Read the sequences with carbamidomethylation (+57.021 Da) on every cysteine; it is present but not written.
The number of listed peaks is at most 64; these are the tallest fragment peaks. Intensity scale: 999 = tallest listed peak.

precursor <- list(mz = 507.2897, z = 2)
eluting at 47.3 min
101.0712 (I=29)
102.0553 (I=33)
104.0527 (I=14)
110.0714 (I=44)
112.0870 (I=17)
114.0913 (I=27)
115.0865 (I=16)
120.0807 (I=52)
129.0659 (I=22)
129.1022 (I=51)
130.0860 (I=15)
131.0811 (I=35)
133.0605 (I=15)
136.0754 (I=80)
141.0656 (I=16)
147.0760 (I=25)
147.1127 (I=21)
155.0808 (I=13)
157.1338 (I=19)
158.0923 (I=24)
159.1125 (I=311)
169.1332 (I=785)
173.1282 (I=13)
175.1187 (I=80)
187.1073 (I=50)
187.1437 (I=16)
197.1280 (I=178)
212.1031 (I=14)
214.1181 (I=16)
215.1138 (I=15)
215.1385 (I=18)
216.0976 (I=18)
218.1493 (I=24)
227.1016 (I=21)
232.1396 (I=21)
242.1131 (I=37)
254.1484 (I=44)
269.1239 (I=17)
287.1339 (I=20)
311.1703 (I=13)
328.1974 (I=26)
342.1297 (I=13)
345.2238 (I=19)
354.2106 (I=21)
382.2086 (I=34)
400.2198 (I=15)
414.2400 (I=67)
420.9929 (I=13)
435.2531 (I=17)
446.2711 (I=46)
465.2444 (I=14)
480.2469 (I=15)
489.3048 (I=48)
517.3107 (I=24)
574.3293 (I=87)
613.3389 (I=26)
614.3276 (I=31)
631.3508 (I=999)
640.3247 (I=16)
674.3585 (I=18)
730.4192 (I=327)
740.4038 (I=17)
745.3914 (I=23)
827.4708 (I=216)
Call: SVPVGGATLGR, probability 99%
Elemental formula: C43H76N14O14; Calculated mass: 1012.5665 Da; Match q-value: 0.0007; Source protein: ATP synthase subunit beta, chloroplastic (atpB, P19366); Location: 99-109; Organism: Arabidopsis thaliana; Neutral mass: 1012.565 Da; Residues the ladder does not order: S1-V2
Annotation: 101.0712 int(GA-CO), 112.0870 R-NH3 immonium, 129.0659 int(GA), 158.0923 y1-NH3, 159.1125 a2, 169.1332 int(VP-CO), 175.1187 y1, 187.1073 b2, 187.1437 int(TL-CO), 197.1280 int(VP), 214.1181 int(VGG), 215.1138 y2-NH3, 215.1385 int(TL), 232.1396 y2, 254.1484 int(PVG), 287.1339 int(GGAT), 311.1703 int(PVGG), 328.1974 y3-NH3, 345.2238 y3, 382.2086 int(PVGGA), 414.2400 y9++, 446.2711 y4, 517.3107 y5, 574.3293 y6, 613.3389 y7-H2O, 614.3276 y7-NH3, 631.3508 y7, 730.4192 y8, 827.4708 y9

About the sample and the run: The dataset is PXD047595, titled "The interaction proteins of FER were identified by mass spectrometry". Source species: Arabidopsis thaliana. Conditions of this sample: genotype: FER-GFP transgenic; treatment: FER-GFP pull-down. The peptides result from digestion with trypsin. MS2 spectra: HCD, acquired on Q Exactive Plus.